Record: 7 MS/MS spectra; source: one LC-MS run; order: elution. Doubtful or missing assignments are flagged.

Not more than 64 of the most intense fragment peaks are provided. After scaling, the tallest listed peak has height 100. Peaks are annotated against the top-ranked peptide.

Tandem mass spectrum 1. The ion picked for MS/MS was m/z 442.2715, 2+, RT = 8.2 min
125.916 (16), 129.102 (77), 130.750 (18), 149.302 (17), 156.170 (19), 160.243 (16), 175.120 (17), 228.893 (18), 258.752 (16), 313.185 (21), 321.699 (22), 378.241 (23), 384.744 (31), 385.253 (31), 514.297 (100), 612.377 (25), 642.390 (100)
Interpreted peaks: 175.120 = y1 +R, 385.253 = y3 +LP, 514.297 = y4 +E, 642.390 = y5 +K, 321.699 = y5++, 378.241 = y6++ +I, 313.185 = y5-NH3++
Shortlist:
#1 GAIKELPR (confidence 0.99)
PTMs: none | Cleavages seen: 5 of 7

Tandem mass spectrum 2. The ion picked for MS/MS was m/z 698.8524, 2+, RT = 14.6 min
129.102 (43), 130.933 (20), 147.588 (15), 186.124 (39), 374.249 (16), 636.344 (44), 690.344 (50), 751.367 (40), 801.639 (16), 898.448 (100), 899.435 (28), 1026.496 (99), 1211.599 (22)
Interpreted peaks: 636.344 = y5, 751.367 = y6 +D, 898.448 = y7 +F, 1026.496 = y8 +Q, 1211.599 = y10 +GK, 690.344 = prec-NH3++, 186.124 = int(GK)
Shortlist:
#1 ANGKQFDGLQYR (confidence 0.90)
PTMs: none | Cleavages seen: 5 of 11

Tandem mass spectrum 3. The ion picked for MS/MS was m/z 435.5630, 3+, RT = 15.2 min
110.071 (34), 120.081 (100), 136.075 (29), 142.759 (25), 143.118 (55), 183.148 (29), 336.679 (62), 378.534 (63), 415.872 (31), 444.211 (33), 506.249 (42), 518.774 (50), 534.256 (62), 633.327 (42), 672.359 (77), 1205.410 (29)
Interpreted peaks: 672.359 = y6, 336.679 = y6++, 534.256 = b4, 633.327 = b5 +V, 444.211 = y4-H2O, 120.081 = imm F
Shortlist:
#1 KEEFVPIEEGK (confidence 0.60)

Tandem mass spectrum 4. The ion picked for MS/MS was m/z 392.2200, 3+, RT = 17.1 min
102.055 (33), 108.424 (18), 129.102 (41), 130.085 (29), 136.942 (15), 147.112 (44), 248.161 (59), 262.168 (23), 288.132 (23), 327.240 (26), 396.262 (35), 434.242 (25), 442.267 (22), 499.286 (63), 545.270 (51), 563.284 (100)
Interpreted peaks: 147.112 = y1 +K, 248.161 = y2 +T, 434.242 = y3 +W, 563.284 = y4 +E, 327.240 = b3 +KVV, 442.267 = b4 +D, 499.286 = b5 +G, 129.102 = y1-H2O, 130.085 = y1-NH3, 545.270 = y4-H2O, 102.055 = imm E
Shortlist:
#1 KVVDGIEWTK (confidence 0.99)
PTMs: none | Cleavages seen: 7 of 9

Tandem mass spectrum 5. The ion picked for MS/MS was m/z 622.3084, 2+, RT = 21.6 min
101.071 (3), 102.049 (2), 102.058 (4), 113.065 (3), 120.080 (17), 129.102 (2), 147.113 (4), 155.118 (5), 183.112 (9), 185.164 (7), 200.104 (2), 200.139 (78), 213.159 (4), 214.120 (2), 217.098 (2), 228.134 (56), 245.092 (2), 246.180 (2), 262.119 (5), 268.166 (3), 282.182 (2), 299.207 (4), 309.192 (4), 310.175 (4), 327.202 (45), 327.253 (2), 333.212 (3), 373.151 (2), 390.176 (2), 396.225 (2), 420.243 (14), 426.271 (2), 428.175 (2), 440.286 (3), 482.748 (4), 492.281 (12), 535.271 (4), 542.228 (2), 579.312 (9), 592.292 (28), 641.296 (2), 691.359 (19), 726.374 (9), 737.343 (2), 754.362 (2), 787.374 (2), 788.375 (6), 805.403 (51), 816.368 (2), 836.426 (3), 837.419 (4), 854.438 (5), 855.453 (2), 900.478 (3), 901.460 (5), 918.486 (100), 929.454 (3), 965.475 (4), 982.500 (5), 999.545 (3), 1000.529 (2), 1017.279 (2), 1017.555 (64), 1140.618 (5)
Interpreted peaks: 147.113 = y1 +K, 492.281 = y4 +PTF, 579.312 = y5 +S, 726.374 = y6 +F, 854.438 = y7 +Q, 982.500 = y8 +Q, 262.119 = b2 +FN, 390.176 = b3 +Q, 129.102 = y1-H2O, 836.426 = y7-H2O, 837.419 = y7-NH3, 965.475 = y8-NH3, 482.748 = y8-H2O++, 245.092 = b2-NH3, 373.151 = b3-NH3, 101.071 = imm Q, 120.080 = imm F
Shortlist:
#1 FNQQFSPTFK (confidence 0.90)
PTMs: none | Cleavages seen: 6 of 9
Probable second peptide in the scan: NLVLNVGDSSVK [z=2] - 228.134 = b2, 246.180 = y2, 327.202 = b3, 333.212 = y3, 420.243 = y4, 440.286 = b4, 535.271 = y5, 592.292 = y6, 691.359 = y7, 805.403 = y8, 918.486 = y9, 1017.555 = y10

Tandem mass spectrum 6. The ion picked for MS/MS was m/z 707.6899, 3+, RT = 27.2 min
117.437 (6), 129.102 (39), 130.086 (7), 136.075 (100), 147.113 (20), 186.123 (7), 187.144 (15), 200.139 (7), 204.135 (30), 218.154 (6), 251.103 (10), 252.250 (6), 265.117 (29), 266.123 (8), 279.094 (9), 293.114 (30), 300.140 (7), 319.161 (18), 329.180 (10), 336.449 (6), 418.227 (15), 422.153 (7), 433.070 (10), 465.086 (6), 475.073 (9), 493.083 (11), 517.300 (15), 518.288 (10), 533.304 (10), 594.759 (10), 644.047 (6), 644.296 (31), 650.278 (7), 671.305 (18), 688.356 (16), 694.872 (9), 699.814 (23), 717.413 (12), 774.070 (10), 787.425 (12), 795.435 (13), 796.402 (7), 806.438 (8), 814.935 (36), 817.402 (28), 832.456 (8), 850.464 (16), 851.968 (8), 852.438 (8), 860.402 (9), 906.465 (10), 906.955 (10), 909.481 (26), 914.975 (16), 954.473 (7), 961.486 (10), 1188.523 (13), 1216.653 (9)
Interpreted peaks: 147.113 = y1 +K, 218.154 = y2 +A, 688.356 = y7, 787.425 = y8 +V, 1216.653 = y12, 814.935 = y16++, 850.464 = y17++ +A, 914.975 = y18++ +E, 293.114 = b2 +YE, 422.153 = b3 +E, 817.402 = b15++, 129.102 = y1-H2O, 130.086 = y1-NH3, 200.139 = y2-H2O, 806.438 = y16-NH3++, 906.465 = y18-NH3++, 265.117 = a2, 136.075 = imm Y
Shortlist:
#1 YEEAPAMISDKVVAEAQAAK (confidence 0.90)
PTMs: none | Cleavages seen: 9 of 19

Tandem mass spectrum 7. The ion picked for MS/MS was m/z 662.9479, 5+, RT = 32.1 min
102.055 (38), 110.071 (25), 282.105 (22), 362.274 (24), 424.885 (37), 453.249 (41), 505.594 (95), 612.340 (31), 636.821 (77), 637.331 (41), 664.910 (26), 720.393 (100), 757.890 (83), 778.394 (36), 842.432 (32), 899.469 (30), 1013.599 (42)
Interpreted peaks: 720.393 = y12++, 842.432 = y14++ +ED, 612.340 = b5, 636.821 = b11++, 424.885 = b11+++, 757.890 = b13++ +LE, 505.594 = b13+++, 102.055 = imm E, 110.071 = imm H
Shortlist:
#1 DRNLLHISHEGLELEDPSLEPKYDHLLK (confidence 0.60)

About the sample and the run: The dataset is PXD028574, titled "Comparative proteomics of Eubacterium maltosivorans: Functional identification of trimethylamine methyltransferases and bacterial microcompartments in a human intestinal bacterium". Source species: Eubacterium maltosivorans. Eubacterium maltosivorans, a human gut bacterium, was grown on different quaternary amines (carnitine, choline, betaine) and a further condition to identify proteins such as trimethylamine methyltransferases and bacterial microcompartment proteins involved in their degradation. Each condition was done in two biological replicates and analysed by shotgun proteomics. Cell pellets were sonicated, reduced (DTT), denatured (urea), alkylated (acrylamide), cleaned up by PAC on speedbeads, trypsin-digested overnight; peptides analysed by nanoLC-MS/MS on an Orbitrap Exploris 480. The sample: material: cells; medium: basal medium with 2.5 g/L peptone and 2.5 g/L yeast extract; time: late exponential phase. Proteins were digested with trypsin. Acquisition details: instrument Orbitrap Exploris 480, fragmentation HCD.